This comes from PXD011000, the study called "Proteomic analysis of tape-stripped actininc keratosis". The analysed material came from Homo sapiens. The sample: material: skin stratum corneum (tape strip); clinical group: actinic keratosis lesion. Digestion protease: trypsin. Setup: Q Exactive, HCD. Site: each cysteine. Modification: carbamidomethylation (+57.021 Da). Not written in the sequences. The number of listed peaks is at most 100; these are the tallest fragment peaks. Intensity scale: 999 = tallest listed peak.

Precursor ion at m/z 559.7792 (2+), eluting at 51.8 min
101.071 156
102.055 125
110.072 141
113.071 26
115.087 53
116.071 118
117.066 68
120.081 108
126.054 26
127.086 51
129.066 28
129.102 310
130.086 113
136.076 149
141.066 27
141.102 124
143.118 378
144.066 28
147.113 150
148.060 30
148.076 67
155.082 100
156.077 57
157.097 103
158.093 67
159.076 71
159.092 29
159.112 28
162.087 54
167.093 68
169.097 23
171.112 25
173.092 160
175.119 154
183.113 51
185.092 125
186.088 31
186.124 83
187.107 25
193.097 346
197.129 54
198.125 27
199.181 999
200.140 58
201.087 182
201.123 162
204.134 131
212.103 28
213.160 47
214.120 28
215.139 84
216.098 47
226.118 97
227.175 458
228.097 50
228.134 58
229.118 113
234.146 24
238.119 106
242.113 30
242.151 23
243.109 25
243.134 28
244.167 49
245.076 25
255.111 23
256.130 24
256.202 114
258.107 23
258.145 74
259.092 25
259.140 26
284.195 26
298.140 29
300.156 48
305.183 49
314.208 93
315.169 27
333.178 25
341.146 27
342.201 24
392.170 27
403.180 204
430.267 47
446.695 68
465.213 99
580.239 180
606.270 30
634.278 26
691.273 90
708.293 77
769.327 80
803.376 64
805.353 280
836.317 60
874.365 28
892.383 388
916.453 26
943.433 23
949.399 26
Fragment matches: -
Possible peptides: unidentified